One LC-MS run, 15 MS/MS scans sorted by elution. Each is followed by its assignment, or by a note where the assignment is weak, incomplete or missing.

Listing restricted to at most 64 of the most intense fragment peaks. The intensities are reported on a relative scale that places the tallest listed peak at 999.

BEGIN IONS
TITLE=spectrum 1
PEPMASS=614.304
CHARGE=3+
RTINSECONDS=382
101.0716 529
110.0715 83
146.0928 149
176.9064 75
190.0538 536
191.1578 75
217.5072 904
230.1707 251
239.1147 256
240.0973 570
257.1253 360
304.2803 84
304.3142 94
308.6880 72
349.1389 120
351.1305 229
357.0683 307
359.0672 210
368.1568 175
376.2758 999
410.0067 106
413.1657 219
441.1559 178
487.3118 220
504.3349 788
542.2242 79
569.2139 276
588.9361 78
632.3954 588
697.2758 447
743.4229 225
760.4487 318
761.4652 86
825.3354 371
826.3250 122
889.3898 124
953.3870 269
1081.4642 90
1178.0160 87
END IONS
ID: (ac)-M(ox)NHQQQQQQQQK(tmt) (very high)
Matched intensity: 70%
Bonds covered: 10 of 11
Measured neutral mass: 1839.890 Da
Peak assignments: 376.2758 is y1, 504.3349 is y2, 632.3954 is y3, 760.4487 is y4, 190.0538 is b1, 441.1559 is b3, 569.2139 is b4, 697.2758 is b5, 349.1389 is b5^2+, 825.3354 is b6, 413.1657 is b6^2+, 953.3870 is b7, 1081.4642 is b8, 487.3118 is y2-NH3, 743.4229 is y4-NH3, 240.0973 is b2-CH4SO, 889.3898 is b7-CH4SO, 257.1253 is internal-QQ, 101.0716 is immonium Q, 110.0715 is immonium H, 230.1707 is tag ion

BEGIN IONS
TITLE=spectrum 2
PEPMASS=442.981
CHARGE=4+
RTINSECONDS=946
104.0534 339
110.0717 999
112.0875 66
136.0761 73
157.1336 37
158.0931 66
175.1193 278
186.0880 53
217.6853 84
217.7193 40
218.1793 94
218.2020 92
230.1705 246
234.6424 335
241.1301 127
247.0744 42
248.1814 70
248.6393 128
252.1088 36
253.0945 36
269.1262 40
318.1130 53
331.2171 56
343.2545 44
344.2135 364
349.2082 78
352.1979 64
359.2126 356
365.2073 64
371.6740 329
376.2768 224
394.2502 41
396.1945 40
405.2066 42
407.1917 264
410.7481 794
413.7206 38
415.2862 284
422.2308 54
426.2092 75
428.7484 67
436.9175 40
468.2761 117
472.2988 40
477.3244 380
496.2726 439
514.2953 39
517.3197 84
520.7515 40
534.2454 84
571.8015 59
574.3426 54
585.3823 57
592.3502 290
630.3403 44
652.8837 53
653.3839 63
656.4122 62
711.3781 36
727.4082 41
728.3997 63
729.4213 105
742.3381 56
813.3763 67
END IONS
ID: (tmt)-EHMDAINHDTK(tmt) (very high)
Matched intensity: 54%
Bonds covered: 10 of 10
Measured neutral mass: 1767.895 Da
Peak assignments: 376.2768 is y1, 477.3244 is y2, 592.3502 is y3, 365.2073 is y4^2+, 422.2308 is y5^2+, 514.2953 is y7^2+, 571.8015 is y8^2+, 359.2126 is b1, 496.2726 is b2, 248.6393 is b2^2+, 742.3381 is b4, 371.6740 is b4^2+, 813.3763 is b5, 407.1917 is b5^2+, 520.7515 is b7^2+, 574.3426 is y3-H2O, 413.7206 is y5-NH3^2+, 331.2171 is a1, 468.2761 is a2, 247.0744 is internal-MD, 252.1088 is internal-NH, 253.0945 is internal-HD, 318.1130 is internal-MDA, 104.0534 is immonium M, 110.0717 is immonium H, 230.1705 is tag ion

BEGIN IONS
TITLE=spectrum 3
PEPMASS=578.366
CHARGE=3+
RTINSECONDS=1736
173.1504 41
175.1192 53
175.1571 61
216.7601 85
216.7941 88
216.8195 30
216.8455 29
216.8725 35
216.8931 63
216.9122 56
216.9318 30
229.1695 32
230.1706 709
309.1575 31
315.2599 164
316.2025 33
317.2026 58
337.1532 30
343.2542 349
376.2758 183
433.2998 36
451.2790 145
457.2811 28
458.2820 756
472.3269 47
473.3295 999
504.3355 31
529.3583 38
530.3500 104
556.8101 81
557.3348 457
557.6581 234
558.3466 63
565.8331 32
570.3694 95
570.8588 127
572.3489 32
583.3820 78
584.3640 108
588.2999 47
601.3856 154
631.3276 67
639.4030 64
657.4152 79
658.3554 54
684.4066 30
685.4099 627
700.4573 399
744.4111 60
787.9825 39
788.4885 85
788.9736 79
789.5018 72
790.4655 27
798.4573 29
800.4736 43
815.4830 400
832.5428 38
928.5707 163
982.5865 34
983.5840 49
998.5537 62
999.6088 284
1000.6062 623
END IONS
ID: (tmt)-K(tmt)AQDIETLK(tmt) (low)
Measured neutral mass: 1732.076 Da
Peak assignments: 376.2758 is y1, 832.5428 is y5, 451.2790 is b4^2+, 572.3489 is b6^2+, 472.3269 is y2-NH3, 230.1706 is tag ion

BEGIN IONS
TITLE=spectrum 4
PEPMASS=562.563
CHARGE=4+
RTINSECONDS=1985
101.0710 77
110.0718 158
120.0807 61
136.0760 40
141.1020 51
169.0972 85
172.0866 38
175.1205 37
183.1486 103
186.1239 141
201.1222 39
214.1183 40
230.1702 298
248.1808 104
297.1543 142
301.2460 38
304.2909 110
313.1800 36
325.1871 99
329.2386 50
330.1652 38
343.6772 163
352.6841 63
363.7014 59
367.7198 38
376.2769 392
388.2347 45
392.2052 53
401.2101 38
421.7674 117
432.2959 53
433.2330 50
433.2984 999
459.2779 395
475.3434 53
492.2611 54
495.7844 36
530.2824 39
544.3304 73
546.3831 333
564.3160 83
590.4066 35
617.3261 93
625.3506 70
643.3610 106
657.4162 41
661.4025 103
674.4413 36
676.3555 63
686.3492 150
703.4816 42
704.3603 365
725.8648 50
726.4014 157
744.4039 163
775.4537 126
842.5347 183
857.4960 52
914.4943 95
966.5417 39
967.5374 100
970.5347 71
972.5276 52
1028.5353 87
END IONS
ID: (tmt)-SAAPSTLDSSSTAPAQLGK(tmt) (very high)
Matched intensity: 53%
Bonds covered: 11 of 18
Measured neutral mass: 2246.223 Da
Peak assignments: 376.2769 is y1, 433.2984 is y2, 546.3831 is y3, 674.4413 is y4, 842.5347 is y6, 421.7674 is y6^2+, 388.2347 is b2, 459.2779 is b3, 643.3610 is b5, 744.4039 is b6, 857.4960 is b7, 972.5276 is b8, 657.4162 is y4-NH3, 625.3506 is b5-H2O, 726.4014 is b6-H2O, 141.1020 is internal-AP-CO, 169.0972 is internal-AP, 297.1543 is internal-PAQ, 330.1652 is internal-TLD, 101.0710 is immonium Q, 230.1702 is tag ion

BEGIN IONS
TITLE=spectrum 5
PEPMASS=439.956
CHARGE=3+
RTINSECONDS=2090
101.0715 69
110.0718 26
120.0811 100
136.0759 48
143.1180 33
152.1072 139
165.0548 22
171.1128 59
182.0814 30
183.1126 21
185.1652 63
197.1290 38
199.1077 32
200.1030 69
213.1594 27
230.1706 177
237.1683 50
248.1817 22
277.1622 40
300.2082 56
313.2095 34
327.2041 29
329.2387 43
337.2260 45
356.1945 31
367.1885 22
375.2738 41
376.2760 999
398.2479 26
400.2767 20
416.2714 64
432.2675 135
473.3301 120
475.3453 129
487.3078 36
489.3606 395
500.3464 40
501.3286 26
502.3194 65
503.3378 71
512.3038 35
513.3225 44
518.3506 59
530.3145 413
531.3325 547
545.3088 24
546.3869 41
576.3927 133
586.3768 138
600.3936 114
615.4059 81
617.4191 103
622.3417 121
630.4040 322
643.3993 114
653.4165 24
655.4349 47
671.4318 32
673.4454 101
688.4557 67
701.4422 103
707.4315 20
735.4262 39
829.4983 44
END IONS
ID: (tmt)-TTVVAQLK(tmt) (very high)
Matched intensity: 56%
Bonds covered: 6 of 7
Measured neutral mass: 1316.846 Da
Peak assignments: 376.2760 is y1, 489.3606 is y2, 617.4191 is y3, 688.4557 is y4, 432.2675 is b2, 531.3325 is b3, 630.4040 is b4, 701.4422 is b5, 829.4983 is b6, 600.3936 is y3-NH3, 671.4318 is y4-NH3, 513.3225 is b3-H2O, 503.3378 is a3, 673.4454 is a5, 143.1180 is internal-VA-CO, 171.1128 is internal-VA, 200.1030 is internal-AQ, 101.0715 is immonium Q, 230.1706 is tag ion

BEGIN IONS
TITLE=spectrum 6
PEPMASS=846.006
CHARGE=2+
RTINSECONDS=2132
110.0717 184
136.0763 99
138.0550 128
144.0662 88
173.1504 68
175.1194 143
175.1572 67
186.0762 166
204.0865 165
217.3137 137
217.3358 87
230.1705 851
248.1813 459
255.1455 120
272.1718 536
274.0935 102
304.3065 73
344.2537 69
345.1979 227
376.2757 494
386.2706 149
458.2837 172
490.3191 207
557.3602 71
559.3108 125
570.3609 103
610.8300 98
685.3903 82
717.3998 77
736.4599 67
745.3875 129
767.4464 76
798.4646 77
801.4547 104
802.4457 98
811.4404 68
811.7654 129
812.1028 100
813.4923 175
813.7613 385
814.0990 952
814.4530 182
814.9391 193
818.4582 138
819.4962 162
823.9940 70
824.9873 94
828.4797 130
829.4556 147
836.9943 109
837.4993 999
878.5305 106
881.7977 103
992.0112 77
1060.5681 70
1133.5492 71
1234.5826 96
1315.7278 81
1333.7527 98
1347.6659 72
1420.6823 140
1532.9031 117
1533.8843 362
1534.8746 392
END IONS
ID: (tmt)-RQGLEQFINK(tmt) (high)
Matched intensity: 26%
Bonds covered: 4 of 9
Measured neutral mass: 1689.997 Da
Peak assignments: 376.2757 is y1, 490.3191 is y2, 878.5305 is y5, 386.2706 is b1, 1315.7278 is b9, 836.9943 is p-H2O^2+, 837.4993 is p-NH3^2+, 230.1705 is tag ion

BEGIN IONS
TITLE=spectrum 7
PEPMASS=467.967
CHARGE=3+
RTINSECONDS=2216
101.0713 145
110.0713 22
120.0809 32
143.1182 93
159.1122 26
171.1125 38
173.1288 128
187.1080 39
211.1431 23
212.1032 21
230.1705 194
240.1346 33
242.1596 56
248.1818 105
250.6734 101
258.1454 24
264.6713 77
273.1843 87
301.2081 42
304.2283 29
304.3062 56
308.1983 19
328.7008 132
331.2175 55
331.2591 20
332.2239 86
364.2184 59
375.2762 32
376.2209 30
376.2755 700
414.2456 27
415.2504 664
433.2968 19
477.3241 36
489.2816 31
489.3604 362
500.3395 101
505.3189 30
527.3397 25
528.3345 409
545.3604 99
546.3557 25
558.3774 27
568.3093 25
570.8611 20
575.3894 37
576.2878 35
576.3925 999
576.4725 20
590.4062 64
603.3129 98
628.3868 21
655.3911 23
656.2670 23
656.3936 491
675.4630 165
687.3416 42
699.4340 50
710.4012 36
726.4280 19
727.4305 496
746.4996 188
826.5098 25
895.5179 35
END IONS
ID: (tmt)-ANIQAVSLK(tmt) (very high)
Matched intensity: 74%
Bonds covered: 8 of 8
Measured neutral mass: 1400.879 Da
Peak assignments: 376.2755 is y1, 489.3604 is y2, 576.3925 is y3, 675.4630 is y4, 746.4996 is y5, 301.2081 is b1, 415.2504 is b2, 528.3345 is b3, 656.3936 is b4, 727.4305 is b5, 558.3774 is y3-H2O, 710.4012 is b5-NH3, 895.5179 is b7-H2O, 500.3395 is a3, 699.4340 is a5, 143.1182 is internal-AV-CO, 159.1122 is internal-VS-CO, 171.1125 is internal-AV, 187.1080 is internal-VS, 240.1346 is internal-AVS-H2O, 258.1454 is internal-AVS, 101.0713 is immonium Q, 230.1705 is tag ion

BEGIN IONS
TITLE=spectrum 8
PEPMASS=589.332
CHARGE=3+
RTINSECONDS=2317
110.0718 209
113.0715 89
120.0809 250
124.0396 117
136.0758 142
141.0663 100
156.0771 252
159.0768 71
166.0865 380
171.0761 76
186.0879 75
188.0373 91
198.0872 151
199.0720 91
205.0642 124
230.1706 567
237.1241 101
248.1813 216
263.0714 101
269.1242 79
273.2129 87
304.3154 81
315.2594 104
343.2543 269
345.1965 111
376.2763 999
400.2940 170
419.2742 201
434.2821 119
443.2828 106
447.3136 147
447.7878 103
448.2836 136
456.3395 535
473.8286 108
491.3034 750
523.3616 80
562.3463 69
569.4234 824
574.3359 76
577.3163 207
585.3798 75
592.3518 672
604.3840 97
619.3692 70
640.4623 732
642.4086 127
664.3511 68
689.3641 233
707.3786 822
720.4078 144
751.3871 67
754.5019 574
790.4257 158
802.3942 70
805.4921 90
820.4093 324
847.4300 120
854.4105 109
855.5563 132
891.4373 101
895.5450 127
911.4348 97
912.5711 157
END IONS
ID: (tmt)-ILIANTGM(ox)DTDK(tmt) (very high)
Matched intensity: 60%
Bonds covered: 11 of 11
Measured neutral mass: 1764.974 Da
Peak assignments: 376.2763 is y1, 491.3034 is y2, 592.3518 is y3, 707.3786 is y4, 854.4105 is y5, 911.4348 is y6, 343.2543 is b1, 456.3395 is b2, 569.4234 is b3, 640.4623 is b4, 754.5019 is b5, 855.5563 is b6, 912.5711 is b7, 574.3359 is y3-H2O, 689.3641 is y4-H2O, 895.5450 is b7-NH3, 315.2594 is a1, 141.0663 is internal-TG-H2O, 159.0768 is internal-TG, 186.0879 is internal-AN, 205.0642 is internal-GM(ox), 263.0714 is internal-M(ox)D, 230.1706 is tag ion

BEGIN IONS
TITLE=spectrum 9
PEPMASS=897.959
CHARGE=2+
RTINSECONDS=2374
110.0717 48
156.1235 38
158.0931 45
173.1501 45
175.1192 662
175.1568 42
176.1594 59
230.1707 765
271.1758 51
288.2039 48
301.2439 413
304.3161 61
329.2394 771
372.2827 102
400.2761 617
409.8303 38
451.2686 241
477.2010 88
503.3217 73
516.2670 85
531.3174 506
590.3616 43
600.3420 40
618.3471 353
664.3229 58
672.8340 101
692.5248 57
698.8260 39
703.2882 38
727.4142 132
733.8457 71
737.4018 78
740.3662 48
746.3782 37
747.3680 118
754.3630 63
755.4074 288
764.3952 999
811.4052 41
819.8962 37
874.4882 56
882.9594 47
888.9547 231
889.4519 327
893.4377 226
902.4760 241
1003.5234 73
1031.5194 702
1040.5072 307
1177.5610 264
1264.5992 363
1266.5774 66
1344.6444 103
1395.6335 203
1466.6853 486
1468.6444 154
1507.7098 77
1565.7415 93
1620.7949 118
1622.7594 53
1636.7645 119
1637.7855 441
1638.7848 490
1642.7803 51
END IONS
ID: (tmt)-VAMSHFEPSEYIR (very high)
Matched intensity: 83%
Bonds covered: 10 of 12
Measured neutral mass: 1793.903 Da
Peak assignments: 175.1192 is y1, 288.2039 is y2, 451.2686 is y3, 764.3952 is y6, 893.4377 is y7, 1040.5072 is y8, 1177.5610 is y9, 1264.5992 is y10, 1395.6335 is y11, 1466.6853 is y12, 733.8457 is y12^2+, 329.2394 is b1, 400.2761 is b2, 531.3174 is b3, 618.3471 is b4, 755.4074 is b5, 902.4760 is b6, 1031.5194 is b7, 516.2670 is b7^2+, 1344.6444 is b10, 672.8340 is b10^2+, 1507.7098 is b11, 754.3630 is b11^2+, 1620.7949 is b12, 158.0931 is y1-NH3, 271.1758 is y2-NH3, 746.3782 is y6-H2O, 747.3680 is y6-NH3, 600.3420 is b4-H2O, 737.4018 is b5-H2O, 301.2439 is a1, 372.2827 is a2, 503.3217 is a3, 727.4142 is a5, 874.4882 is a6, 1003.5234 is a7, 888.9547 is p-H2O^2+, 889.4519 is p-NH3^2+, 477.2010 is internal-PSEY, 110.0717 is immonium H, 230.1707 is tag ion

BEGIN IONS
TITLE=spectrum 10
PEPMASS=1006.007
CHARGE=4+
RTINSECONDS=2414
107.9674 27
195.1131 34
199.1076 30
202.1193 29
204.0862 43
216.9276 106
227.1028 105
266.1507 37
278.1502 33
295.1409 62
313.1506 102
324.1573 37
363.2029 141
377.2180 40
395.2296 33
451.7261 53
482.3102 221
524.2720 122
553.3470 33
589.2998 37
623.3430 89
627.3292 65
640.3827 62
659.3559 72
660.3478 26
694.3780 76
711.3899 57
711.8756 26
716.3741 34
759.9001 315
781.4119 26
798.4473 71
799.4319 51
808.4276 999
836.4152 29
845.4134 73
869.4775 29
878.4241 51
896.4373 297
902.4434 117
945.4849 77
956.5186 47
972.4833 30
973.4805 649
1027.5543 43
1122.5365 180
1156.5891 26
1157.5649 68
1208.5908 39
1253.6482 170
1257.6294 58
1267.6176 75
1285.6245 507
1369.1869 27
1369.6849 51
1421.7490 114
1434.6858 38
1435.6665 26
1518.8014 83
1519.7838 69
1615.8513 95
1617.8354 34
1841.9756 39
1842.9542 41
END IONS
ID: (tmt)-AETGAGEGAPSQPPTVEVASDPQPPPAPEASASASAPPLR (high)
Matched intensity: 76%
Bonds covered: 19 of 39
Measured neutral mass: 4019.999 Da
Peak assignments: 482.3102 is y4, 553.3470 is y5, 640.3827 is y6, 798.4473 is y8, 869.4775 is y9, 956.5186 is y10, 1027.5543 is y11, 1156.5891 is y12, 1253.6482 is y13, 627.3292 is y13^2+, 1421.7490 is y15, 1518.8014 is y16, 759.9001 is y16^2+, 1615.8513 is y17, 808.4276 is y17^2+, 659.3559 is b5, 716.3741 is b6, 845.4134 is b7, 902.4434 is b8, 973.4805 is b9, 1157.5649 is b11, 1285.6245 is b12, 1267.6176 is b12-H2O, 945.4849 is a9, 1257.6294 is a12, 195.1131 is internal-PP, 199.1076 is internal-PT, 227.1028 is internal-PE, 266.1507 is internal-PPA, 295.1409 is internal-PSQ-H2O, 313.1506 is internal-PSQ, 363.2029 is internal-PPPA, 395.2296 is internal-PPTV, 524.2720 is internal-PPTVE, 589.2998 is internal-PPPAPE, 623.3430 is internal-PPTVEV

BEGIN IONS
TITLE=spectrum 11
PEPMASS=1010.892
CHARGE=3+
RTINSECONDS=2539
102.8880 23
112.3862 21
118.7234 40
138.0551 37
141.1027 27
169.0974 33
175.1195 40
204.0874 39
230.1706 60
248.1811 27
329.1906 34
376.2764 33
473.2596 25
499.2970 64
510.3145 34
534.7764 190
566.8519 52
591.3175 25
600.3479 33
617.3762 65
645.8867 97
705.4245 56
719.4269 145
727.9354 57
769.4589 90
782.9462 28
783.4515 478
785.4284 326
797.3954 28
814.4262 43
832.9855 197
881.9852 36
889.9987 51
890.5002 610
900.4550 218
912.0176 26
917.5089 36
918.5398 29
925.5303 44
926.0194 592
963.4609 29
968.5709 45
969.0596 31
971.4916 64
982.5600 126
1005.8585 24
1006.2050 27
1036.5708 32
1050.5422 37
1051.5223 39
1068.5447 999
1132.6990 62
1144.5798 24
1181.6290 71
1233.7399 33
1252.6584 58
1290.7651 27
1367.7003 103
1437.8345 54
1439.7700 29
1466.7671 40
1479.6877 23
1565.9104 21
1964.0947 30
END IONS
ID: (tmt)-TK(tmt)TETITGFQVDAIPANGQTPVQR (very high)
Matched intensity: 54%
Bonds covered: 14 of 23
Measured neutral mass: 3029.654 Da
Peak assignments: 175.1195 is y1, 499.2970 is y4, 600.3479 is y5, 785.4284 is y7, 510.3145 is b5^2+, 1132.6990 is b6, 566.8519 is b6^2+, 1233.7399 is b7, 617.3762 is b7^2+, 1290.7651 is b8, 645.8867 is b8^2+, 1437.8345 is b9, 719.4269 is b9^2+, 1565.9104 is b10, 783.4515 is b10^2+, 832.9855 is b11^2+, 890.5002 is b12^2+, 926.0194 is b13^2+, 1964.0947 is b14, 982.5600 is b14^2+, 1050.5422 is y10-NH3, 881.9852 is b12-NH3^2+, 917.5089 is b13-NH3^2+, 141.1027 is internal-PA-CO, 169.0974 is internal-PA, 230.1706 is tag ion

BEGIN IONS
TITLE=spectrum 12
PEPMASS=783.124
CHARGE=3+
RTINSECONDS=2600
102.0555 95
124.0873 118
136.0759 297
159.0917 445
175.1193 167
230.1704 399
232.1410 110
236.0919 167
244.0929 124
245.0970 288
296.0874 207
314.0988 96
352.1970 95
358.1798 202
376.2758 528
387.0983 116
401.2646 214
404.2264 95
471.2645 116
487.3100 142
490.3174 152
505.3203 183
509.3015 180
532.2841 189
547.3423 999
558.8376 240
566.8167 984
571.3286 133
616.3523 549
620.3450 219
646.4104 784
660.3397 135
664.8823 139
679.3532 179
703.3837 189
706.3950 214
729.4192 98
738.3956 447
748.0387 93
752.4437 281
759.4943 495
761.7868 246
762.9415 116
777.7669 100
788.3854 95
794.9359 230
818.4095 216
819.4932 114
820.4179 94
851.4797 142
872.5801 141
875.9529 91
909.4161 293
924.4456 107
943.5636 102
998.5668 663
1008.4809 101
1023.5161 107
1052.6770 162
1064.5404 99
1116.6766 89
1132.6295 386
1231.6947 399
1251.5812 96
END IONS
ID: (tmt)-VK(tmt)DTDDVPM(ox)ILVGNK(tmt) (very high)
Matched intensity: 55%
Bonds covered: 11 of 14
Measured neutral mass: 2346.350 Da
Peak assignments: 376.2758 is y1, 490.3174 is y2, 547.3423 is y3, 646.4104 is y4, 759.4943 is y5, 872.5801 is y6, 1116.6766 is y8, 558.8376 is y8^2+, 401.2646 is b3^2+, 509.3015 is b5^2+, 1132.6295 is b6, 566.8167 is b6^2+, 1231.6947 is b7, 616.3523 is b7^2+, 664.8823 is b8^2+, 738.3956 is b9^2+, 794.9359 is b10^2+, 851.4797 is b11^2+, 761.7868 is p-CH4SO^3+, 245.0970 is internal-PM(ox), 358.1798 is internal-PM(ox)I, 471.2645 is internal-PM(ox)IL, 230.1704 is tag ion
Probable co-eluting peptide: (tmt)-GESFDSGVSSSIGTEPDSVEQQFGAGATR/4 at m/z 783.62, with 175.1193 is y1, 404.2264 is y4, 532.2841 is y6, 679.3532 is y7, 909.4161 is b7, 1008.4809 is b8

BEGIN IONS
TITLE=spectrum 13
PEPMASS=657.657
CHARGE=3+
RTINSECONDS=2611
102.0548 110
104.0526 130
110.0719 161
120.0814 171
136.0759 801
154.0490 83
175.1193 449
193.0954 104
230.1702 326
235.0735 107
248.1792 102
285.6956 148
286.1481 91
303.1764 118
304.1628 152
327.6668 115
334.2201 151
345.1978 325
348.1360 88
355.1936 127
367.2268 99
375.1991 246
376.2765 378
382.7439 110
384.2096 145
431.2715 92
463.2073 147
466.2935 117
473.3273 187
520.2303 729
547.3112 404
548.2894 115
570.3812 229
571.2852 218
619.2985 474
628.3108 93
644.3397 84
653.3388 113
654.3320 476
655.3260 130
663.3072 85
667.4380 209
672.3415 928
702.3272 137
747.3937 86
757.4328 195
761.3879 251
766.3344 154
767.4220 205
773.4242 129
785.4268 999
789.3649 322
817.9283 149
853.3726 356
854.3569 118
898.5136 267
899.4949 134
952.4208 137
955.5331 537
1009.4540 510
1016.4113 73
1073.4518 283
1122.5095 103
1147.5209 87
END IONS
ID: (tmt)-DPETLLGYSM(ox)VGC(cam)QR (very high)
Matched intensity: 61%
Bonds covered: 12 of 14
Measured neutral mass: 1969.949 Da
Peak assignments: 175.1193 is y1, 303.1764 is y2, 463.2073 is y3, 520.2303 is y4, 619.2985 is y5, 766.3344 is y6, 853.3726 is y7, 1073.4518 is y9, 345.1978 is b1, 672.3415 is b4, 785.4268 is b5, 898.5136 is b6, 955.5331 is b7, 286.1481 is y2-NH3, 789.3649 is y7-CH4SO, 1009.4540 is y9-CH4SO, 654.3320 is b4-H2O, 767.4220 is b5-H2O, 757.4328 is a5, 235.0735 is internal-SM(ox), 102.0548 is immonium E, 104.0526 is immonium M, 136.0759 is immonium Y, 230.1702 is tag ion

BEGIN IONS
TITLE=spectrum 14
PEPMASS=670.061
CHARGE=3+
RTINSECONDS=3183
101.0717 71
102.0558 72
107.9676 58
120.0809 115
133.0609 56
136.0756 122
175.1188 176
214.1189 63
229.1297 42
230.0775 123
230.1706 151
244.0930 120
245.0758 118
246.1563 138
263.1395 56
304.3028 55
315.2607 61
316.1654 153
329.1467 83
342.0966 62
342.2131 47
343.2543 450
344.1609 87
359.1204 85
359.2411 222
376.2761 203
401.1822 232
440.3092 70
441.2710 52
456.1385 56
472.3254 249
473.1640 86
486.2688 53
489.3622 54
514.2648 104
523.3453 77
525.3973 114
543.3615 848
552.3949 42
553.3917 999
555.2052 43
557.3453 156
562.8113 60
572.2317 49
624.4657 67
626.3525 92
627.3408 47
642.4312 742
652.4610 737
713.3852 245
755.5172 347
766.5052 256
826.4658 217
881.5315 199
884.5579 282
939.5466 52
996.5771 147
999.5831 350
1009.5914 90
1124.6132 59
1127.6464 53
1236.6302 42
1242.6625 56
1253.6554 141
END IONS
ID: (tmt)-LPIVNDQDELVAIIAR (very high)
Matched intensity: 74%
Bonds covered: 15 of 15
Measured neutral mass: 2007.161 Da
Peak assignments: 175.1188 is y1, 246.1563 is y2, 359.2411 is y3, 472.3254 is y4, 543.3615 is y5, 642.4312 is y6, 755.5172 is y7, 884.5579 is y8, 999.5831 is y9, 1127.6464 is y10, 1242.6625 is y11, 343.2543 is b1, 440.3092 is b2, 553.3917 is b3, 652.4610 is b4, 766.5052 is b5, 881.5315 is b6, 1009.5914 is b7, 1124.6132 is b8, 1253.6554 is b9, 229.1297 is y2-NH3, 342.2131 is y3-NH3, 1236.6302 is b9-NH3, 315.2607 is a1, 525.3973 is a3, 624.4657 is a4, 214.1189 is internal-VN, 230.0775 is internal-ND, 244.0930 is internal-DQ, 245.0758 is internal-DE, 329.1467 is internal-VND, 359.1204 is internal-DQD, 473.1640 is internal-NDQD, 101.0717 is immonium Q, 102.0558 is immonium E, 230.1706 is tag ion

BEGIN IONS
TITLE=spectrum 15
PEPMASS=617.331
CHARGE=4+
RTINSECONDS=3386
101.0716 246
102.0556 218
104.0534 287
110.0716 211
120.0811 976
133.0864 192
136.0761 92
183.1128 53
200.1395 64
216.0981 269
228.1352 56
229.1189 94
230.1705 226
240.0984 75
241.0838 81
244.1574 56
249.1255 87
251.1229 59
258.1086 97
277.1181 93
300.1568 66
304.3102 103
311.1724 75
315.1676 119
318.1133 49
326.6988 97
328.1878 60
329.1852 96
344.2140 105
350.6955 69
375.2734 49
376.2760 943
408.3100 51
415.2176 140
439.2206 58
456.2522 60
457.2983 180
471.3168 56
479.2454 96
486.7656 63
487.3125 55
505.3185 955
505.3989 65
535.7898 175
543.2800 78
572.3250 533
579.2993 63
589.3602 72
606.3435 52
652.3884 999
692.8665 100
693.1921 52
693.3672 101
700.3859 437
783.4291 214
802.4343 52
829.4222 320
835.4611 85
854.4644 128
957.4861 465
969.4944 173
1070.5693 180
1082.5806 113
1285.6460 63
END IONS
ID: (tmt)-NLDQEQLSQVLDAMFEK(tmt) (very high)
Matched intensity: 79%
Bonds covered: 14 of 16
Measured neutral mass: 2465.295 Da
Peak assignments: 376.2760 is y1, 505.3185 is y2, 652.3884 is y3, 326.6988 is y3^2+, 783.4291 is y4, 854.4644 is y5, 969.4944 is y6, 1082.5806 is y7, 344.2140 is b1, 457.2983 is b2, 572.3250 is b3, 700.3859 is b4, 829.4222 is b5, 957.4861 is b6, 1070.5693 is b7, 487.3125 is y2-H2O, 244.1574 is y2-H2O^2+, 200.1395 is internal-QV-CO, 216.0981 is internal-SQ, 228.1352 is internal-QV, 229.1189 is internal-LD, 240.0984 is internal-QE-H2O, 249.1255 is internal-FE-CO, 258.1086 is internal-QE, 277.1181 is internal-FE, 300.1568 is internal-LDA, 311.1724 is internal-QLS-H2O, 315.1676 is internal-SQV, 318.1133 is internal-DAM, 328.1878 is internal-VLD, 329.1852 is internal-QLS, 101.0716 is immonium Q, 102.0556 is immonium E, 104.0534 is immonium M, 120.0811 is immonium F, 230.1705 is tag ion

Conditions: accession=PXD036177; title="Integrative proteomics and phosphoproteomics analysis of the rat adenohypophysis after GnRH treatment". Sample species: Rattus norvegicus. The sample: material: adenohypophysis; multiplexed conditions: negative control and GnRH (gonadorelin) treated. Proteolysis: trypsin. Fragmentation: HCD; instrument: Q Exactive HF.